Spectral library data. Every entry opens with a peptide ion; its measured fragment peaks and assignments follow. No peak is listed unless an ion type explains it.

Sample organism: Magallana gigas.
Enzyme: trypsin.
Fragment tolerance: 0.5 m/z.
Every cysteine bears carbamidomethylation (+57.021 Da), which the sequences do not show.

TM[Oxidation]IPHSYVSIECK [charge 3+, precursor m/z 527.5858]
464.36 25 b8-H2O++
473.51 35 b8++
521.78 91 precursor-H2O+++
561.68 25 y9++
610.56 55 y10++
636.39 59 y5+
666.73 100 y11++
735.36 32 y6+
740.61 25 y12++
Confidence in the match: high